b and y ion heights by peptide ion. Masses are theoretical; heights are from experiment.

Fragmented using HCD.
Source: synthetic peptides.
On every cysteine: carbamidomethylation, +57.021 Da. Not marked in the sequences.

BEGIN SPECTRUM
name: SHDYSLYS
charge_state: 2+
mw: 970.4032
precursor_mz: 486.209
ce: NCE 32
Peak m/z,abundance,Ion
106.050,81,y1
225.098,87,b2
269.113,64,y2
340.125,80,b3
503.188,71,b4
590.221,91,b5
703.305,100,b6
866.368,7,b7
END SPECTRUM

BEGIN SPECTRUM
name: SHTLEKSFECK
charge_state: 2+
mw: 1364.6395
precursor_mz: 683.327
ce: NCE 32
Peak m/z,abundance,Ion
147.113,7,y1
225.098,100,b2
307.143,29,y2
326.146,23,b3
436.186,4,y3
439.230,4,b4
568.273,9,b5
571.282,4,y9++
583.254,7,y4
610.274,3,b10++
639.811,8,y10++
670.286,16,y5
696.367,2,b6
783.400,2,b7
798.381,13,y6
927.424,13,y7
930.468,1,b8
1040.508,20,y8
1059.510,6,b9
1141.556,33,y9
1219.541,2,b10
END SPECTRUM

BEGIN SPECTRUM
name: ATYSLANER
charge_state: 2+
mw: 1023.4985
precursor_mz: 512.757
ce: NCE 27
Peak m/z,abundance,Ion
173.092,27,b2
175.119,5,y1
301.666,3,y5++
304.162,2,y2
336.155,2,b3
345.182,1,y6++
418.204,20,y3
423.187,7,b4
426.714,22,y7++
477.238,3,y8++
489.242,70,y4
536.271,1,b5
602.326,52,y5
689.358,100,y6
852.421,71,y7
953.469,2,y8
END SPECTRUM

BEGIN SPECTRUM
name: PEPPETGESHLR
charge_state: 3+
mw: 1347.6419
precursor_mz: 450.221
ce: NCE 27
Peak m/z,abundance,Ion
175.119,2,y1
213.135,1,y3++
227.103,22,b2
256.651,4,y4++
288.203,2,y2
324.155,4,b3
349.683,2,y6++
400.206,3,y7++
425.262,2,y3
512.294,6,y4
513.254,24,y9++
550.251,2,b5
561.781,100,y10++
641.337,2,y5
698.358,5,y6
708.320,1,b7
799.406,6,y7
928.448,3,y8
1025.501,5,y9
END SPECTRUM

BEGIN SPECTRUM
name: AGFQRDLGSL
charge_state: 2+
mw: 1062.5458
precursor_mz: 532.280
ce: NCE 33
Peak m/z,abundance,Ion
129.066,11,b2
132.102,78,y1
219.134,72,y2
276.134,9,b3
276.155,4,y3
338.164,6,b6++
394.706,3,b7++
423.217,4,b8++
466.733,6,b9++
468.251,3,y8++
560.294,11,b5
660.367,35,y6
675.321,64,b6
788.405,90,b7
845.426,100,b8
932.458,62,b9
935.495,22,y8
992.516,25,y9
END SPECTRUM

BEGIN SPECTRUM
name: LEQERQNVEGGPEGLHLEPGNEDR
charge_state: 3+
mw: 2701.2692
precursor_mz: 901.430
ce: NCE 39
Peak m/z,abundance,Ion
175.119,39,y1
243.134,7,b2
290.146,18,y2
371.193,2,b3
419.188,3,y3
449.723,3,b7++
499.257,2,b8++
533.231,2,y4
533.749,4,y9++
590.253,9,y5
656.336,7,b5
687.306,100,y6
784.395,5,b6
788.871,1,y15++
816.348,27,y7
887.429,2,b16++
898.438,10,b7
929.432,36,y8
997.506,7,b8
1008.493,2,b18++
1066.491,18,y9
1126.549,15,b9
1179.575,2,y10
1183.570,7,b10
1236.597,5,y11
1240.592,19,b11
1337.644,1,b12
1365.639,2,y12
1462.692,2,y13
1466.687,4,b13
1523.708,9,b14
1576.735,1,y15
1636.792,7,b15
END SPECTRUM

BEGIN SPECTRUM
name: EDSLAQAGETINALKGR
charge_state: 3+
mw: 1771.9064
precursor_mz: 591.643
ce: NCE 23
Peak m/z,abundance,Ion
232.140,2,y2
245.077,7,b2
332.109,7,b3
436.769,4,y8++
445.193,3,b4
501.291,3,y9++
516.230,3,b5
529.801,41,y10++
565.320,68,y11++
629.349,74,y12++
644.289,2,b6
658.399,3,y6
664.868,100,y13++
715.326,1,b7
721.410,11,y14++
764.926,23,y15++
822.439,4,y16++
872.531,1,y8
END SPECTRUM

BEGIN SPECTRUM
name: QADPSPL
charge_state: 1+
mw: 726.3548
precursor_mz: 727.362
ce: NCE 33
Peak m/z,abundance,Ion
200.103,7,b2
229.155,100,y2
315.130,14,b3
316.187,13,y3
412.183,4,b4
413.239,20,y4
499.215,10,b5
528.266,6,y5
END SPECTRUM

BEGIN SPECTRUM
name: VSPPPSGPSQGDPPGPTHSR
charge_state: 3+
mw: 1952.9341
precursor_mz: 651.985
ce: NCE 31
Peak m/z,abundance,Ion
187.108,2,b2
299.159,1,y5++
376.196,9,y7++
424.722,100,y8++
597.310,2,y5
654.332,5,y6
751.385,14,y7
787.371,6,y16++
835.898,12,y17++
848.437,22,y8
884.424,6,y18++
END SPECTRUM

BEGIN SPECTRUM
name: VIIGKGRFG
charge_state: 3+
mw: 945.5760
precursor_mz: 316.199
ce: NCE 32
Peak m/z,abundance,Ion
213.160,2,b2
223.108,4,y2
282.666,3,y5++
311.177,10,y6++
367.719,6,y7++
379.209,2,y3
436.230,36,y4
564.325,12,y5
621.347,100,y6
734.431,13,y7
END SPECTRUM

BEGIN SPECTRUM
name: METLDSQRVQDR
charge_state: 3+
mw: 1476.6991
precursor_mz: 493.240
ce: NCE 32
Peak m/z,abundance,Ion
175.119,16,y1
261.090,13,b2
290.146,1,y2
362.138,2,b3
401.220,2,y6++
418.204,2,y3
444.736,30,y7++
502.249,18,y8++
517.273,3,y4
558.791,18,y9++
609.315,100,y10++
673.837,52,y11++
END SPECTRUM

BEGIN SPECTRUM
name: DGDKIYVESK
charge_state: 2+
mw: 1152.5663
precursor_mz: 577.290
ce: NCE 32
Peak m/z,abundance,Ion
147.113,27,y1
173.056,7,b2
234.145,100,y2
288.083,8,b3
363.187,19,y3
416.178,14,b4
433.753,22,y7++
462.256,17,y4
491.266,8,y8++
519.777,62,y9++
529.262,29,b5
625.319,61,y5
692.325,16,b6
738.403,48,y6
791.393,14,b7
866.498,9,y7
920.436,17,b8
981.525,3,y8
1007.468,4,b9
END SPECTRUM

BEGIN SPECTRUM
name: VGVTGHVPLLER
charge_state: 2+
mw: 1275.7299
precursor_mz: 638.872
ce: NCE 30
Peak m/z,abundance,Ion
157.097,2,b2
175.119,23,y1
256.166,5,b3
304.162,2,y2
357.213,2,b4
414.235,2,b5
417.246,2,y3
432.259,11,y7++
460.769,8,y8++
511.293,35,y9++
551.294,23,b6
551.816,1,b11++
560.827,13,y10++
589.338,25,y11++
627.382,100,y5
650.362,29,b7
726.451,29,y6
863.510,15,y7
920.531,29,y8
1021.579,19,y9
1102.625,2,b11
END SPECTRUM